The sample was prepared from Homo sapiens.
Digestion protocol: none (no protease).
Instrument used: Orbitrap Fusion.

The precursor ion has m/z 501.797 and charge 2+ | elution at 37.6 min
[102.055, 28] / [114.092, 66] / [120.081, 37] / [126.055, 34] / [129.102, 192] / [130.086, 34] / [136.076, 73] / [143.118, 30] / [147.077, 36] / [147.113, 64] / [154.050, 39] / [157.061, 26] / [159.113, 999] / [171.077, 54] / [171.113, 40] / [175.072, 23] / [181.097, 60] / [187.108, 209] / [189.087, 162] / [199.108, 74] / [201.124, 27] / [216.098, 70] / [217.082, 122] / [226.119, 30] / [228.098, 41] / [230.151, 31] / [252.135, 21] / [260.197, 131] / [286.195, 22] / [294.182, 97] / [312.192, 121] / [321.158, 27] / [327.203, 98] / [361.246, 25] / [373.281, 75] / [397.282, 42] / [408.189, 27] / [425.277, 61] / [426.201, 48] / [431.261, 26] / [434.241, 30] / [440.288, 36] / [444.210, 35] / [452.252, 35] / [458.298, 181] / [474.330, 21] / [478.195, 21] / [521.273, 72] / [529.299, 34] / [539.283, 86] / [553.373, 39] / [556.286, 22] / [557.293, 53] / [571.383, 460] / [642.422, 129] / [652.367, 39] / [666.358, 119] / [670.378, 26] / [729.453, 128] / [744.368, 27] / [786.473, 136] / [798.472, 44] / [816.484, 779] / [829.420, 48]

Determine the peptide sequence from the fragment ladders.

The precursor ion (m/z 501.797, charge 2+) has a neutral mass of 1001.579 Da.

Series: y; read from: C-terminus; start: water plus a proton (19.018):
y1 147.113: +128.095 = K
y2 260.197: +113.084 = L/I
y3 373.281: +113.084 = L/I
y4 474.330: +101.049 = T
y5 571.383: +97.053 = P
y6 642.422: +71.039 = A
y7 729.453: +87.031 = S
y8 816.484: +87.031 = S
The gap from the last y ion to the whole peptide (MH+) is 186.10, which corresponds to a gap (could be S + V, in either order)

Putting the steps together: [186.10 Da]SSAPTLLK. This is not a full sequence. Leu and Ile weigh the same, so both are written L.

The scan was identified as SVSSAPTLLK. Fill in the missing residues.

Gap 186.10 -> SV (186.100)
Peptide mass: 1001.576 Da (calculated).

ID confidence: confident, 99%
Annotated peaks: 159.11 = a2 | 816.48 = y8 | 571.38 = y5 | 187.11 = b2 | 129.10 = y1-H2O | 260.20 = y2 | 642.42 = y6 | 729.45 = y7 | 312.19 = internal PTL | 294.18 = internal PTL-H2O | 373.28 = y3 | 199.11 = internal PT | 147.11 = y1 | 425.28 = internal PTLL | 181.10 = internal PT-H2O | 798.47 = y8-H2O | 171.11 = internal PT-CO | 553.37 = y5-H2O | 147.08 = internal SS-CO | 130.09 = y1-NH3 | 157.06 = internal SS-H2O | 175.07 = internal SS | 286.20 = y5++ | 474.33 = y4